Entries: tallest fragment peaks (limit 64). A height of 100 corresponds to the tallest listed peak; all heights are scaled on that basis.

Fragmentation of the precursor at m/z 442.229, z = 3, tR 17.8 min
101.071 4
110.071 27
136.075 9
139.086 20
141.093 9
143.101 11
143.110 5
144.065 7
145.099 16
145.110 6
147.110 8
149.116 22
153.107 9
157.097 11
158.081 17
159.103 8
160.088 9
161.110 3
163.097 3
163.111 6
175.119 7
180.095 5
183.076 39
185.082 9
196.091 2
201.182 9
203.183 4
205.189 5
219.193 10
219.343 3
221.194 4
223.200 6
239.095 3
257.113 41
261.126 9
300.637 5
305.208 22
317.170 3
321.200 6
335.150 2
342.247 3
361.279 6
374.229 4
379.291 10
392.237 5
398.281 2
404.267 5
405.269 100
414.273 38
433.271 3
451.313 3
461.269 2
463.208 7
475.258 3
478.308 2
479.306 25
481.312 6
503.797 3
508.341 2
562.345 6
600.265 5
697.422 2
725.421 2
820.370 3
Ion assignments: {"175.119": "y1 +R", "335.150": "y2 +C(+57.02)", "463.208": "y3 +Q", "600.265": "y4 +H", "300.637": "y4(2+)", "562.345": "b3 +(+304.21)-SLG", "725.421": "b4 +Y", "697.422": "a4", "101.071": "imm. Q", "110.071": "imm. H", "136.075": "imm. Y"}
Proposed sequence: (+304.21)-SLGYHQC(+57.02)R
Reliability: 65%

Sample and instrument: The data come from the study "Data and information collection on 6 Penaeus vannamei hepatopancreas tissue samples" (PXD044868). In terms of species, the sample is from Penaeus vannamei. Experimental condition: material: hepatopancreas; treatment: white spot syndrome virus infection; time: 12 h post infection. Enzymatic digestion was performed using trypsin. The instrument used was Q Exactive HF.